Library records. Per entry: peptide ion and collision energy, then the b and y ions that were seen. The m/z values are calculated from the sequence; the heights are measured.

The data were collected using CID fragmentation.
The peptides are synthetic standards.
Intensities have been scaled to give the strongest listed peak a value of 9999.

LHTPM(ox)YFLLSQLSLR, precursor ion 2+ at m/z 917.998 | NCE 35
peak 352.198 / 2536 "b3"
peak 375.235 / 448 "y3"
peak 488.319 / 298 "y4"
peak 616.378 / 298 "y5"
peak 703.410 / 2090 "y6"
peak 742.403 / 2239 "y12++"
peak 759.349 / 298 "b6"
peak 792.926 / 4030 "y13++"
peak 816.494 / 1194 "y7"
peak 861.456 / 1493 "y14++"
peak 906.418 / 597 "b7"
peak 929.578 / 895 "y8"
peak 1019.502 / 448 "b8"
peak 1076.646 / 895 "y9"
peak 1132.586 / 1045 "b9"
peak 1239.710 / 597 "y10"
peak 1460.761 / 298 "b12"
peak 1483.798 / 9999 "y12"
peak 1584.845 / 3134 "y13"

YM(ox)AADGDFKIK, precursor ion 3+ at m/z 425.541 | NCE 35
peak 130.602 / 200 "y2++"
peak 147.113 / 400 "y1"
peak 260.197 / 900 "y2"
peak 268.184 / 3999 "y4++"
peak 311.106 / 1400 "b2"
peak 325.697 / 300 "y5++"
peak 354.208 / 3701 "y6++"
peak 382.143 / 500 "b3"
peak 388.292 / 600 "y3"
peak 411.721 / 500 "y7++"
peak 447.240 / 1200 "y8++"
peak 453.180 / 300 "b4"
peak 482.759 / 9999 "y9++"
peak 508.213 / 100 "b9++"
peak 535.360 / 800 "y4"
peak 556.276 / 1800 "y10++"
peak 564.755 / 200 "b10++"
peak 568.207 / 1100 "b5"
peak 625.229 / 100 "b6"
peak 650.387 / 100 "y5"
peak 707.409 / 400 "y6"
peak 740.256 / 800 "b7"
peak 822.436 / 400 "y7"

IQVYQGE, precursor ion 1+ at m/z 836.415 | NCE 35
peak 242.150 / 1333 "b2"
peak 333.140 / 1666 "y3"
peak 341.218 / 3833 "b3"
peak 496.204 / 6332 "y4"
peak 504.282 / 3999 "b4"
peak 595.272 / 6664 "y5"
peak 632.340 / 9999 "b5"
peak 689.362 / 7333 "b6"
peak 723.331 / 666 "y6"

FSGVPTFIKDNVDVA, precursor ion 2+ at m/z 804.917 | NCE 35
peak 292.129 / 300 "b3"
peak 391.198 / 1700 "b4"
peak 488.250 / 200 "b5"
peak 589.298 / 300 "b6"
peak 603.811 / 200 "b11++"
peak 609.822 / 2099 "y11++"
peak 632.289 / 100 "y6"
peak 653.346 / 500 "b12++"
peak 659.356 / 300 "y12++"
peak 687.867 / 200 "y13++"
peak 710.859 / 4299 "b13++"
peak 731.383 / 100 "y14++"
peak 736.366 / 700 "b7"
peak 760.384 / 5400 "y7"
peak 849.451 / 800 "b8"
peak 873.468 / 700 "y8"
peak 977.545 / 100 "b9"
peak 1020.536 / 400 "y9"
peak 1092.572 / 300 "b10"
peak 1121.584 / 200 "y10"
peak 1206.615 / 100 "b11"
peak 1218.636 / 9999 "y11"
peak 1305.684 / 700 "b12"
peak 1420.711 / 300 "b13"

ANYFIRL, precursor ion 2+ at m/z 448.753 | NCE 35
peak 132.102 / 323 "y1"
peak 186.087 / 4194 "b2"
peak 288.203 / 3547 "y2"
peak 349.151 / 3872 "b3"
peak 356.213 / 2258 "y5++"
peak 383.206 / 4516 "b6++"
peak 401.287 / 8066 "y3"
peak 413.235 / 1290 "y6++"
peak 496.219 / 1290 "b4"
peak 548.355 / 8710 "y4"
peak 609.303 / 1290 "b5"
peak 711.419 / 9999 "y5"
peak 765.404 / 1612 "b6"

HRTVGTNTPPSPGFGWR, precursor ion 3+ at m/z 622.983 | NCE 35
peak 360.185 / 300 "y6++"
peak 361.198 / 100 "y2"
peak 383.701 / 400 "b7++"
peak 403.701 / 300 "y7++"
peak 418.220 / 100 "y3"
peak 434.225 / 1899 "b8++"
peak 452.227 / 300 "y8++"
peak 482.752 / 900 "b9++"
peak 494.283 / 100 "b4"
peak 500.754 / 9999 "y9++"
peak 531.278 / 200 "b10++"
peak 551.305 / 400 "b5"
peak 565.288 / 500 "y4"
peak 574.794 / 1000 "b11++"
peak 608.299 / 1200 "y11++"
peak 652.353 / 200 "b6"
peak 719.362 / 800 "y6"
peak 725.365 / 100 "b14++"
peak 736.868 / 100 "y14++"
peak 766.395 / 400 "b7"
peak 806.394 / 200 "y7"
peak 846.916 / 200 "b16++"
peak 867.443 / 2199 "b8"
peak 903.447 / 1700 "y8"
peak 1000.500 / 1500 "y9"

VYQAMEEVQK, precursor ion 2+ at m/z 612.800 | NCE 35
peak 263.139 / 2400 "b2"
peak 275.171 / 800 "y2"
peak 374.240 / 1000 "y3"
peak 382.186 / 400 "y6++"
peak 391.198 / 4099 "b3"
peak 417.705 / 300 "y7++"
peak 462.235 / 2600 "b4"
peak 481.734 / 5000 "y8++"
peak 503.282 / 3300 "y4"
peak 563.266 / 1700 "y9++"
peak 593.275 / 2800 "b5"
peak 632.325 / 3701 "y5"
peak 722.318 / 1600 "b6"
peak 763.365 / 7201 "y6"
peak 834.403 / 9999 "y7"
peak 851.360 / 800 "b7"
peak 950.429 / 1700 "b8"
peak 962.461 / 6098 "y8"
peak 1078.487 / 2300 "b9"
peak 1125.525 / 100 "y9"

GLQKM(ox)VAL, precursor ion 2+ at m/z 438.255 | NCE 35
peak 132.102 / 1100 "y1"
peak 171.113 / 700 "b2"
peak 203.139 / 1999 "y2"
peak 299.171 / 600 "b3"
peak 302.207 / 200 "y3"
peak 337.189 / 700 "b6++"
peak 353.202 / 3501 "y6++"
peak 372.707 / 9999 "b7++"
peak 409.744 / 200 "y7++"
peak 427.266 / 100 "b4"
peak 574.302 / 400 "b5"
peak 577.338 / 1800 "y5"
peak 673.370 / 3899 "b6"
peak 705.396 / 1700 "y6"
peak 744.407 / 7201 "b7"

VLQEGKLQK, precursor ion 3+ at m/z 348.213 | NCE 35
peak 213.160 / 1800 "b2"
peak 287.190 / 1400 "y5++"
peak 341.218 / 200 "b3"
peak 388.255 / 100 "y3"
peak 415.740 / 9999 "y7++"
peak 470.261 / 300 "b4"
peak 472.282 / 8100 "y8++"

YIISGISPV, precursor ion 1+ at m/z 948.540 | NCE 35
peak 277.155 / 100 "b2"
peak 302.171 / 400 "y3"
peak 390.239 / 300 "b3"
peak 472.277 / 1300 "y5"
peak 477.271 / 600 "b4"
peak 534.292 / 3601 "b5"
peak 559.309 / 2300 "y6"
peak 647.376 / 7001 "b6"
peak 672.393 / 1200 "y7"
peak 734.408 / 9999 "b7"
peak 785.477 / 200 "y8"
peak 831.461 / 8398 "b8"

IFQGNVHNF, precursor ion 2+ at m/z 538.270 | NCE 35
peak 166.086 / 200 "y1"
peak 261.160 / 4399 "b2"
peak 280.129 / 400 "y2"
peak 389.218 / 2400 "b3"
peak 408.193 / 4399 "y7++"
peak 417.188 / 2500 "y3"
peak 446.240 / 600 "b4"
peak 455.730 / 1100 "b8++"
peak 481.728 / 4399 "y8++"
peak 516.257 / 2500 "y4"
peak 560.283 / 300 "b5"
peak 630.299 / 1000 "y5"
peak 659.351 / 700 "b6"
peak 687.321 / 9999 "y6"
peak 796.410 / 700 "b7"
peak 815.379 / 9999 "y7"
peak 910.453 / 200 "b8"
peak 962.448 / 1100 "y8"

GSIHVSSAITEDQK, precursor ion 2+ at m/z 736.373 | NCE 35
peak 258.145 / 700 "b3"
peak 275.171 / 1000 "y2"
peak 390.198 / 900 "y3"
peak 395.204 / 1800 "b4"
peak 477.256 / 500 "b10++"
peak 494.272 / 4199 "b5"
peak 519.241 / 600 "y4"
peak 541.777 / 200 "b11++"
peak 581.304 / 1000 "b6"
peak 599.291 / 500 "b12++"
peak 607.804 / 4299 "y11++"
peak 620.289 / 2400 "y5"
peak 663.320 / 200 "b13++"
peak 664.346 / 700 "y12++"
peak 668.336 / 200 "b7"
peak 707.862 / 600 "y13++"
peak 804.410 / 1000 "y7"
peak 852.457 / 2300 "b9"
peak 891.442 / 1800 "y8"
peak 953.505 / 700 "b10"
peak 978.474 / 9999 "y9"
peak 1077.542 / 4299 "y10"
peak 1082.548 / 700 "b11"
peak 1197.575 / 3300 "b12"
peak 1214.601 / 600 "y11"
peak 1325.633 / 400 "b13"
peak 1327.685 / 100 "y12"

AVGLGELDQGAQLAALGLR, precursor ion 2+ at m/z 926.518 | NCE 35
peak 288.203 / 200 "y2"
peak 341.218 / 200 "b4"
peak 345.224 / 3601 "y3"
peak 398.240 / 200 "b5"
peak 456.785 / 100 "y9++"
peak 458.309 / 3100 "y4"
peak 527.282 / 800 "b6"
peak 529.346 / 6098 "y5"
peak 549.325 / 100 "y11++"
peak 600.383 / 5297 "y6"
peak 640.366 / 1300 "b7"
peak 663.380 / 100 "y13++"
peak 713.467 / 3899 "y7"
peak 727.902 / 100 "y14++"
peak 755.393 / 1700 "b8"
peak 756.412 / 1800 "y15++"
peak 812.954 / 600 "y16++"
peak 841.525 / 9999 "y8"
peak 883.452 / 1700 "b9"
peak 890.999 / 300 "y18++"
peak 912.562 / 2099 "y9"
peak 940.473 / 300 "b10"
peak 969.584 / 7797 "y10"
peak 1011.511 / 1200 "b11"
peak 1097.643 / 4599 "y11"
peak 1139.569 / 1300 "b12"
peak 1212.670 / 6699 "y12"
peak 1252.653 / 1899 "b13"
peak 1323.690 / 2700 "b14"
peak 1325.754 / 3701 "y13"
peak 1394.727 / 1700 "b15"
peak 1454.796 / 700 "y14"
peak 1507.812 / 2199 "b16"
peak 1511.818 / 1899 "y15"
peak 1564.833 / 300 "b17"
peak 1677.917 / 500 "b18"

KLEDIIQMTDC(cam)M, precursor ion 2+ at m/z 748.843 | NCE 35
peak 242.186 / 200 "b2"
peak 310.089 / 1600 "y2"
peak 371.229 / 400 "b3"
peak 425.116 / 1100 "y3"
peak 486.256 / 500 "b4"
peak 526.164 / 3000 "y4"
peak 594.302 / 600 "b10++"
peak 599.340 / 3601 "b5"
peak 657.204 / 5297 "y5"
peak 674.318 / 3200 "b11++"
peak 712.424 / 9999 "b6"
peak 785.263 / 8100 "y6"
peak 840.483 / 5698 "b7"
peak 898.347 / 3601 "y7"
peak 971.523 / 6801 "b8"
peak 1011.431 / 300 "y8"
peak 1072.571 / 2700 "b9"
peak 1126.458 / 700 "y9"
peak 1187.598 / 2500 "b10"
peak 1255.500 / 200 "y10"
peak 1347.628 / 400 "b11"